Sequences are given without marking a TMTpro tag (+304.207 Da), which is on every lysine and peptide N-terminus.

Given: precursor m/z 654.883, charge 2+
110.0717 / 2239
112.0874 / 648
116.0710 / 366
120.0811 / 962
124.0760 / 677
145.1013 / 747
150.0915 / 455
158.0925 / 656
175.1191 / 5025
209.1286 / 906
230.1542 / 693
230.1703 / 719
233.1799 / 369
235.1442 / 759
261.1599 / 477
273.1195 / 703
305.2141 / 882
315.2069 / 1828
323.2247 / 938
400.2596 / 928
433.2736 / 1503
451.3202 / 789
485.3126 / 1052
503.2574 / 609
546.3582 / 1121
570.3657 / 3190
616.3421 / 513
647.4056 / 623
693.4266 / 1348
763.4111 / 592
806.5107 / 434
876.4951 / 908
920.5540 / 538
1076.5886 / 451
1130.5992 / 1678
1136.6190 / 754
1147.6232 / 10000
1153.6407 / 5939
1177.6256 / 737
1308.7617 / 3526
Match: QLFLGGVDR, high
Modified residues: only the fixed ones
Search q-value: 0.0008
Protein match: ADP/ATP translocase 1 (SLC25A4, P12235)
Residues: 97-105
Precursor neutral mass: 1307.751 Da
Stretches of unproven order: V7-D8
What each peak is: [(112.0874, "imm R-NH3"), (120.0811, "imm F"), (158.0925, "y_1-NH3"), (175.1191, "y_1"), (273.1195, "y_2-NH3"), (305.2141, "intact tag"), (433.2736, "b_1"), (503.2574, "y_5"), (546.3582, "b_2"), (616.3421, "y_6"), (693.4266, "b_3"), (763.4111, "y_7"), (806.5107, "b_4"), (876.4951, "y_8"), (920.5540, "b_6"), (1308.7617, "p")]

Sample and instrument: The sample comes from Homo sapiens. Enzyme used for proteolysis: trypsin. The measurements were made on Q Exactive HF-X. Peaks come from MaxQuant's processed lists, in which most multiply charged fragments are given as 1+.